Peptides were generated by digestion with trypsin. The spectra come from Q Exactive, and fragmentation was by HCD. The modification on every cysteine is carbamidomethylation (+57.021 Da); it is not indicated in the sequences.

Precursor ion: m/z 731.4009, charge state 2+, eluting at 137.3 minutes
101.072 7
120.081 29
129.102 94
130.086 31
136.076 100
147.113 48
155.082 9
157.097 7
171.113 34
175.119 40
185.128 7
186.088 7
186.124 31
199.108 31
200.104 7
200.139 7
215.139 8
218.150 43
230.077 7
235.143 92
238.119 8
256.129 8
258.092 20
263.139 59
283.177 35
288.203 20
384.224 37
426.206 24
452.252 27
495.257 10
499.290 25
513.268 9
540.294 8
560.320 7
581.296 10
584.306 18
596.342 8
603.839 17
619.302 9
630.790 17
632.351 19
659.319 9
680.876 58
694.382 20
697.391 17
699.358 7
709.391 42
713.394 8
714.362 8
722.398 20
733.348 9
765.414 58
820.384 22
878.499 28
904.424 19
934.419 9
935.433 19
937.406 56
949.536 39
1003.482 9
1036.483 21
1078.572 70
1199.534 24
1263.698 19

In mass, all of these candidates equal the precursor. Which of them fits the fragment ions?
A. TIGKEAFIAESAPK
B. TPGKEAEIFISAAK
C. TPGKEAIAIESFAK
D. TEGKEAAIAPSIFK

C: TPGKEAIAIESFAK.

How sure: very high
Annotation: 120.081 -> immonium F, 129.102 -> y1-18, 130.086 -> y1-17, 147.113 -> y1, 155.082 -> int PG, 171.113 -> a2, 185.128 -> int AI, 186.124 -> int GK, 199.108 -> b2, 200.139 -> y2-18, 218.150 -> y2, 238.119 -> b3-18, 256.129 -> b3, 283.177 -> int PGK, 384.224 -> b4, 452.252 -> y4, 495.257 -> b5-18, 513.268 -> b5, 540.294 -> b11-18^2, 581.296 -> y5, 584.306 -> b6, 596.342 -> int PGKEAI, 603.839 -> y11^2, 632.351 -> y12^2, 680.876 -> y13^2, 694.382 -> y6, 697.391 -> b7, 722.398 -> parent-18^2, 765.414 -> y7, 878.499 -> y8, 949.536 -> y9, 1078.572 -> y10, 1263.698 -> y12